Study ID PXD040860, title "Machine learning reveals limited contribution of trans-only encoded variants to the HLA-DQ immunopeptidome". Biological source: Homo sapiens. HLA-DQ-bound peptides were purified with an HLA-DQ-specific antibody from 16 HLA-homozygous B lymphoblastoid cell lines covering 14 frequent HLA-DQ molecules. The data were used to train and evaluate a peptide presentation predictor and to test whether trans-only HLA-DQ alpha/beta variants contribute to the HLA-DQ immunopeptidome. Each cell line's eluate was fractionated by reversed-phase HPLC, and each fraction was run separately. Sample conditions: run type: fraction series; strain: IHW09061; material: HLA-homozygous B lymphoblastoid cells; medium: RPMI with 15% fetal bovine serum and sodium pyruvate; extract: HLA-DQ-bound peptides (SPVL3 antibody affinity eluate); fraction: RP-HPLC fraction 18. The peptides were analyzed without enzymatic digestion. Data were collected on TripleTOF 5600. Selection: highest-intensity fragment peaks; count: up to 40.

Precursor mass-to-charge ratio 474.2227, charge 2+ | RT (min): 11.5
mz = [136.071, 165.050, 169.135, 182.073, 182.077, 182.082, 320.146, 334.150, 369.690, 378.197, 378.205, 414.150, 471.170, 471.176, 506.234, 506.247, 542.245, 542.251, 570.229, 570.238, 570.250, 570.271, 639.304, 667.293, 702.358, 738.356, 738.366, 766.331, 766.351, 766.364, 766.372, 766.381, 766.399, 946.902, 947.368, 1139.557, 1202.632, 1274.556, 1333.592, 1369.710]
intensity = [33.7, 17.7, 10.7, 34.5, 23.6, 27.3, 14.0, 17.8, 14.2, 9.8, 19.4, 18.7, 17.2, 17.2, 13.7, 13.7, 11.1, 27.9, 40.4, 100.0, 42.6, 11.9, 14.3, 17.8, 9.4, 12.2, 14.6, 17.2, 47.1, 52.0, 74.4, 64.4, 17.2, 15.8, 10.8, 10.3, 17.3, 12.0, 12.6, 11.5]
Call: M(+15.99)EHGVPVY (good, 90%); or MEH(+15.99)GVPVY (speculative, 5%)
The site of the modification is ambiguous.
Mods: oxidation on M1
Formula: C42H62N10O13S
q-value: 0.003
Precursor neutral mass: 946.431 Da
Matched peaks, taking the likeliest candidate: 570.24 = b5; 766.36 = b7; 182.08 = y1; 378.21 = y3; 414.15 = b3; 334.15 = b6²⁺; 667.29 = b6; 471.17 = b4; 738.37 = a7; 639.30 = a6; 506.23 = b5-CH4SO; 542.25 = a5; 702.36 = b7-CH4SO